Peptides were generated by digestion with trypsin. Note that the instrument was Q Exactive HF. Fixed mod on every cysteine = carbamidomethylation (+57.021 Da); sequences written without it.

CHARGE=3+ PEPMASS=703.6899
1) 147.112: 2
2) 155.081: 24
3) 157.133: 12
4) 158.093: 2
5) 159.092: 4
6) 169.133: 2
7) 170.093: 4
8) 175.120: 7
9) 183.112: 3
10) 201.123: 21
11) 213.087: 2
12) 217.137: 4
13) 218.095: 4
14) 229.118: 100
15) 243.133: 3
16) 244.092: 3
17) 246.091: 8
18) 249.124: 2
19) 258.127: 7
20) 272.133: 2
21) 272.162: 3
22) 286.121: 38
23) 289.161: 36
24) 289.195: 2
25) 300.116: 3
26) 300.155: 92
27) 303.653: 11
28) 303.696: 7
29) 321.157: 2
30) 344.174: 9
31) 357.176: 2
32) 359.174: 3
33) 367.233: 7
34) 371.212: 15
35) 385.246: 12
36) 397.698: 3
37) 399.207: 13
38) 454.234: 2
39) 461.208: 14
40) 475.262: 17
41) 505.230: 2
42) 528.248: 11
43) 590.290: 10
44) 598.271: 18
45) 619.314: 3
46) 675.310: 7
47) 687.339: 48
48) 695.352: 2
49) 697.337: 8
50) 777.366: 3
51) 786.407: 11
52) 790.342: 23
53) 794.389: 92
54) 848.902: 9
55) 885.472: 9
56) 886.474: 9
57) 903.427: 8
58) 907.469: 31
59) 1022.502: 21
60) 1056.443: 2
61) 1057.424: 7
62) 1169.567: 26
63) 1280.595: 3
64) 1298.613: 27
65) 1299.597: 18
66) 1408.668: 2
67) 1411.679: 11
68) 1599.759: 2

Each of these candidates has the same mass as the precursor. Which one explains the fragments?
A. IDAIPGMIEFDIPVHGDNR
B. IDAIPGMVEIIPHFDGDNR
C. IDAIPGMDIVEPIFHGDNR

Select A (IDAIPGMIEFDIPVHGDNR). Matches among the b and y ions: 17 for A, 8 for B and 9 for C.

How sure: very likely, 90%
Peak labels: int PG = 155.081; y(1)-NH3 = 158.093; y(1) = 175.120; a(2) = 201.123; b(2) = 229.118; int IE = 243.133; y(2)-NH3 = 272.133; a(3) = 272.162; int PGM = 286.121; y(2) = 289.161; b(3) = 300.155; y(7)++ = 397.698; int IPGM = 399.207; y(8)++ = 454.234; y(4) = 461.208; int IEFD = 505.230; int PGMIE = 528.248; y(5) = 598.271; y(6) = 697.337; y(7)-NH3 = 777.366; y(7) = 794.389; y(15)++ = 848.902; y(8) = 907.469; y(9) = 1022.502; y(10) = 1169.567; y(11)-H2O = 1280.595; y(11) = 1298.613; y(12) = 1411.679; y(14) = 1599.759